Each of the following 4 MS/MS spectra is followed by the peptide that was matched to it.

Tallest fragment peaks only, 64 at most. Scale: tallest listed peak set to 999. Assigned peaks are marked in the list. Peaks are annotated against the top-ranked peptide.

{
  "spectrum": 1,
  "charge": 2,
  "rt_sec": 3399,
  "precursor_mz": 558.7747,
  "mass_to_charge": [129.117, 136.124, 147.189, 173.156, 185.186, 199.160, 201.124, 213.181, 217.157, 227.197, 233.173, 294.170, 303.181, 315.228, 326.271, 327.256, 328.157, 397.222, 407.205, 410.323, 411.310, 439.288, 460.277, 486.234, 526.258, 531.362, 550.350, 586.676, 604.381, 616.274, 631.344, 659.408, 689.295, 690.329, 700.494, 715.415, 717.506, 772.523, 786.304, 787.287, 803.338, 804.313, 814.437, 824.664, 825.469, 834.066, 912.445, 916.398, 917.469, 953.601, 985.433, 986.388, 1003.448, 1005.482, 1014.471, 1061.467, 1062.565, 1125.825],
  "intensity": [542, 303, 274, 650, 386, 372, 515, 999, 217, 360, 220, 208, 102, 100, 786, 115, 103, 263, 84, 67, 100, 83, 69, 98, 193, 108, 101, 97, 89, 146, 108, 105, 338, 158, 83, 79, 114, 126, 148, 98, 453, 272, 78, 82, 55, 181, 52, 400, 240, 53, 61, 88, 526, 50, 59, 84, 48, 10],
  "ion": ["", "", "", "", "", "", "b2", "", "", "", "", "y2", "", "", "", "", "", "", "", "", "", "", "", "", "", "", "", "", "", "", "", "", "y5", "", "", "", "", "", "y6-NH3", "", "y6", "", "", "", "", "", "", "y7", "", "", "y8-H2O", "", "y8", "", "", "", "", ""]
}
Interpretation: LSLNYECFK (90%)

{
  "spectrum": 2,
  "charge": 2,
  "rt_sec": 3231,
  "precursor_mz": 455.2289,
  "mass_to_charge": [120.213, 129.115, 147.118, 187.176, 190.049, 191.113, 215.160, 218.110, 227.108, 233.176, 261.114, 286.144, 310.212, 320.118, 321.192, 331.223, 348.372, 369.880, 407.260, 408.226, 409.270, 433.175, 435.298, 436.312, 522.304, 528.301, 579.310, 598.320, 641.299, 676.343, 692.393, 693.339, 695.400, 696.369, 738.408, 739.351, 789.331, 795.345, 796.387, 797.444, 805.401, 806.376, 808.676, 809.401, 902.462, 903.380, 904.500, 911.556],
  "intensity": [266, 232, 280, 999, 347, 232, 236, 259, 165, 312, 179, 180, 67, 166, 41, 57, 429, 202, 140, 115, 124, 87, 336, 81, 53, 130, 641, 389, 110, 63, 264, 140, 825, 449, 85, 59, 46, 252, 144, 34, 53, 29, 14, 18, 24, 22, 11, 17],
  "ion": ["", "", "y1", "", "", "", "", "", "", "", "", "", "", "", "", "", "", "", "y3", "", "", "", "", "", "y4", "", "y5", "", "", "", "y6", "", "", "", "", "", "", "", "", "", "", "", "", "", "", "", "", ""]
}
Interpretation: NCIGDFLK (90%)

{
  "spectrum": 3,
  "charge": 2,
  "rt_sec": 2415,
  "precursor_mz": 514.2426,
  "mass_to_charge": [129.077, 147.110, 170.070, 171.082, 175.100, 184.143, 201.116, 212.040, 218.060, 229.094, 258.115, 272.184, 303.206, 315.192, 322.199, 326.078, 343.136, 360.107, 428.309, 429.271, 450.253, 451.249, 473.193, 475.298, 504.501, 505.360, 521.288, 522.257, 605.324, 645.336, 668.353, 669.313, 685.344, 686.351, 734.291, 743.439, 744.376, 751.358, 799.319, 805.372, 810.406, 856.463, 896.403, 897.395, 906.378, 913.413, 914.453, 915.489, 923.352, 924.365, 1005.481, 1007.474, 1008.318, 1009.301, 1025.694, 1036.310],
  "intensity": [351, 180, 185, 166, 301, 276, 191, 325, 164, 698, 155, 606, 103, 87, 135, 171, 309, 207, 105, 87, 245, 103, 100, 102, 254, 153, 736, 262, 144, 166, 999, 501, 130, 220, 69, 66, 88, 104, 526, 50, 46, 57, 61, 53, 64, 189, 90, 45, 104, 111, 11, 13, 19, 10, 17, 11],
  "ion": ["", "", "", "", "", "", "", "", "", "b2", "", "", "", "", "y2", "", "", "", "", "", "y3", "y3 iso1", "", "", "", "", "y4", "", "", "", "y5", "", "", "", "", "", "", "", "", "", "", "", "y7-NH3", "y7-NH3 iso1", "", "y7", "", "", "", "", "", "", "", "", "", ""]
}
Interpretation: NNMFAQFR (99%)

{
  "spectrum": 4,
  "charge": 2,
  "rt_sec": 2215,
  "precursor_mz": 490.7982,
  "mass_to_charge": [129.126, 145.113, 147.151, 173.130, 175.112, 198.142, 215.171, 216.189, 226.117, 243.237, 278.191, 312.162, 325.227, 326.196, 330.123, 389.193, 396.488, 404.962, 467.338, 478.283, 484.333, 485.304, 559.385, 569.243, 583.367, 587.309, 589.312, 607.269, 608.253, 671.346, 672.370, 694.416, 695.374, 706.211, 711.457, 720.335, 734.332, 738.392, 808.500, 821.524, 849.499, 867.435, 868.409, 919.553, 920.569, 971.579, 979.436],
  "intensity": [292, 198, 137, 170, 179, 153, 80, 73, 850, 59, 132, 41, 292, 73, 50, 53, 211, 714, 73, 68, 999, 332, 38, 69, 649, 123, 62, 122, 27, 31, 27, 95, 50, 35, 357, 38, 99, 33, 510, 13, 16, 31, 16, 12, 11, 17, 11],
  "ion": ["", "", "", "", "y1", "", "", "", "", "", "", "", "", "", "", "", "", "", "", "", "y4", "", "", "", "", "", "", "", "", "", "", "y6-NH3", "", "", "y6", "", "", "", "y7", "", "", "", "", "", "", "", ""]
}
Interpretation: ATPQVPVLR (85%); something else (15%)

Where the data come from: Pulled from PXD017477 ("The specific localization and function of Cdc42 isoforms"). Sample source (organism): Homo sapiens. The proteins were cleaved with trypsin. Fragment spectra were generated by HCD and measured on Orbitrap Fusion.